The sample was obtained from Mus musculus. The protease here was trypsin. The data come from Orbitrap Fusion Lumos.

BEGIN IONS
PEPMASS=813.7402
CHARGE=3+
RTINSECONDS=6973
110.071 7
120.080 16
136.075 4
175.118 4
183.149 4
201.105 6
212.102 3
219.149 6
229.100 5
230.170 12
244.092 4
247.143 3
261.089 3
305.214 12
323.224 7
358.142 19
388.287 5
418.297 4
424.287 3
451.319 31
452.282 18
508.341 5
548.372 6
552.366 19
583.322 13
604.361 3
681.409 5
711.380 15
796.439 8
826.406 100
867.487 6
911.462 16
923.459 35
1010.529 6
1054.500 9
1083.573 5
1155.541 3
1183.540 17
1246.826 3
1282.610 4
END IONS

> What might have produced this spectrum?
(+304.21)-FMQDPMEVFVDDETK(+304.21) - almost certain, 99%

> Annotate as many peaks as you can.
120.080  imm(F)
201.105  int. PM-CO
219.149  int. VF-CO
229.100  int. PM
244.092  int. QD
247.143  int. VF
261.089  int. ME
305.214  tag ion
358.142  int. PME
424.287  a1
451.319  y1
452.282  b1
552.366  y2
583.322  b2
681.409  y3
711.380  b3
796.439  y4
826.406  b4
911.462  y5
923.459  b5
1010.529  y6
1054.500  b6
1155.541  a7
1183.540  b7
1282.610  b8

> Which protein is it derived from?
ATP-dependent RNA helicase DDX39A (Ddx39a, Q8VDW0), residues 241 to 255.